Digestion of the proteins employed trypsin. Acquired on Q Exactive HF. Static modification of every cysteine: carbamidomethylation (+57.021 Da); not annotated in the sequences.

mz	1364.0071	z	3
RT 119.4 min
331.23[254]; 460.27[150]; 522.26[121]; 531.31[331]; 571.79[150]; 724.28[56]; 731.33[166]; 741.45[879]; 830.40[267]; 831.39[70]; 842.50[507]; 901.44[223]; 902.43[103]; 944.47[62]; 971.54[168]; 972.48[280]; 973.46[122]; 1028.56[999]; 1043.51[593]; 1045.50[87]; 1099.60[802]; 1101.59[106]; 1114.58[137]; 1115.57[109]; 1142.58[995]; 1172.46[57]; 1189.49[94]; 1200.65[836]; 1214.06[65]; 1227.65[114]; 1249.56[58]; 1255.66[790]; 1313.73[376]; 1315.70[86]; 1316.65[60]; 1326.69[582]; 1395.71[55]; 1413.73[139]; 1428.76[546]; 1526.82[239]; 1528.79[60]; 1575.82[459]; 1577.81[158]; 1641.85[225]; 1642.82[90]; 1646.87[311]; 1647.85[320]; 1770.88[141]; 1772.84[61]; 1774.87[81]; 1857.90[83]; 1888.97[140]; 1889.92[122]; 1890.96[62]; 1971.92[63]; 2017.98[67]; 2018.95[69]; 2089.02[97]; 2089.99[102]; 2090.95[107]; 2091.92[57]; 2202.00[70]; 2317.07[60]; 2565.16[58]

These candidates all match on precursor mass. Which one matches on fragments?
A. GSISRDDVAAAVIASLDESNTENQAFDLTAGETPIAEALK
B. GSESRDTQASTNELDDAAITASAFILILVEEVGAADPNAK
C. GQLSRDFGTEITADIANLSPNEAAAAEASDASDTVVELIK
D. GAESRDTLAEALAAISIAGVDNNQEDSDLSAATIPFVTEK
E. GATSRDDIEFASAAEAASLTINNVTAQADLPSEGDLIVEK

Option A: GSISRDDVAAAVIASLDESNTENQAFDLTAGETPIAEALK. Count the b and y ions that match: 30 for A, 1 for B, 2 for C, 2 for D and 0 for E.

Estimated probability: 0.99
Fragment ions: 331.23 y3; 460.27 y4; 522.26 b11 2+; 531.31 y5; 571.79 b12 2+; 731.33 b7; 741.45 y7; 830.40 b8; 842.50 y8; 901.44 b9; 971.54 y9; 972.48 b10; 1028.56 y10; 1043.51 b11; 1099.60 y11; 1114.58 a12; 1142.58 b12; 1200.65 y12; 1214.06 b24-NH3 2+; 1255.66 b13; 1313.73 y13; 1326.69 b14; 1395.71 b15-H2O; 1413.73 b15; 1428.76 y14; 1526.82 b16; 1575.82 y15; 1641.85 b17; 1646.87 y16; 1770.88 b18; 1857.90 b19; 1888.97 y18; 2017.98 y19